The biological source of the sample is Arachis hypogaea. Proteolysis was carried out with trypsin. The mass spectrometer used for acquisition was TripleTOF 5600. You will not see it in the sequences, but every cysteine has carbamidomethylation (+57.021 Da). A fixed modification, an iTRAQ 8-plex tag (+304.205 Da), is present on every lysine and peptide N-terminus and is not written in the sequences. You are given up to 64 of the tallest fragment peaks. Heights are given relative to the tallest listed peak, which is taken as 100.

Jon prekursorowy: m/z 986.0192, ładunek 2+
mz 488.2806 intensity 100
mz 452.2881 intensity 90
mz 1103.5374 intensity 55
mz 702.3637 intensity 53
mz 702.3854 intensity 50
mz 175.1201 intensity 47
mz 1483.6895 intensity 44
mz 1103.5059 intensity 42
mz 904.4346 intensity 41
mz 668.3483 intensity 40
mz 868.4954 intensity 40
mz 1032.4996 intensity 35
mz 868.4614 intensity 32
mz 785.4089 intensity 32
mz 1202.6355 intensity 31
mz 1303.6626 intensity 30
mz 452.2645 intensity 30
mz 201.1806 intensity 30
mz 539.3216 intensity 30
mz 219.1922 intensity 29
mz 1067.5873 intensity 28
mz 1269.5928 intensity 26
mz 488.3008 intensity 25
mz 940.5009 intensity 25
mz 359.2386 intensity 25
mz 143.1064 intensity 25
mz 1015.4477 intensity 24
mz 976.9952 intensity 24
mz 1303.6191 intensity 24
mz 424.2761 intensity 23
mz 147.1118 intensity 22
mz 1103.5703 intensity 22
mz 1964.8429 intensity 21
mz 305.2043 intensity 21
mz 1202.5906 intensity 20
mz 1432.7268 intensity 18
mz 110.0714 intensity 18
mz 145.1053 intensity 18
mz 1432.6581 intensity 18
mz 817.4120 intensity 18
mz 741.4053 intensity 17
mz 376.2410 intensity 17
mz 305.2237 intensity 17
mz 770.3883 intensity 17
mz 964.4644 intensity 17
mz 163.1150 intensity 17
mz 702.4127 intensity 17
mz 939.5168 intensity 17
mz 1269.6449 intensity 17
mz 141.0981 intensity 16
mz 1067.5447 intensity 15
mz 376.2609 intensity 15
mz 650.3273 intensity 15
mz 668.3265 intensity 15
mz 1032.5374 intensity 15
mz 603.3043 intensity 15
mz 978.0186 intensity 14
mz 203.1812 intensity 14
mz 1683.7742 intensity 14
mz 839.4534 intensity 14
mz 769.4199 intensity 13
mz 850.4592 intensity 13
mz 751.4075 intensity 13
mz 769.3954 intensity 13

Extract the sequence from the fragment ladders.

The 2+ precursor ion, m/z 986.0192, has neutral mass 1970.024 Da.

The y ions, taken from the C-terminus, build up from water plus a proton (19.018):
y1 175.1201: +156.1023 = R
y3 359.2386: +184.1185 = a gap that may be A + L/I (this step gives no order)
y4 488.2806: +129.0420 = E
y5 603.3043: +115.0237 = D
y6 702.3854: +99.0811 = V
y7 817.4120: +115.0266 = D
y8 904.4346: +87.0226 = S
y9 1032.4996: +128.0650 = Q
y10 1103.5374: +71.0378 = A
y11 1202.5906: +99.0532 = V
The whole peptide (MH+) lies 768.44 above the last y ion, matching a gap, left open

The b series is read from the N-terminus and starts from a proton (1.007):
b1 452.2881: +451.2808 = F with the terminal +304.21
b2 539.3216: +87.0335 = S
b3 668.3483: +129.0267 = E
b4 769.3954: +101.0471 = T
b5 868.4614: +99.0660 = V
b6 939.5168: +71.0554 = A
b7 1067.5873: +128.0705 = Q
b9 1269.6449: +202.0576 = a gap that may be A + M, or D + S (this step gives no order)

Together the steps give FSETVAQSDVDE[184.1185]R, with each open stretch written as its mass.

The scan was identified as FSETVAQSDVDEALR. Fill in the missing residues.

- AL: calculated 184.121, observed 184.1185
Total: 1969.990 Da calculated, 1970.024 Da from the precursor.

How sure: 99%
Matched peaks: {"y1 +R": 175.12, "y3 +AL": 359.24, "y4 +E": 488.28, "y5 +D": 603.30, "y6 +V": 702.39, "y7 +D": 817.41, "y8 +S": 904.43, "y9 +Q": 1032.50, "y10 +A": 1103.54, "y11 +V": 1202.59, "y12 +T": 1303.66, "b1 +F": 452.29, "b2 +S": 539.32, "b3 +E": 668.35, "b4 +T": 769.40, "b5 +V": 868.46, "b6 +A": 939.52, "b7 +Q": 1067.59, "b9 +SD": 1269.64, "b13": 1683.77, "b4-H2O": 751.41, "b5-H2O": 850.46, "parent-H2O^2": 977.00}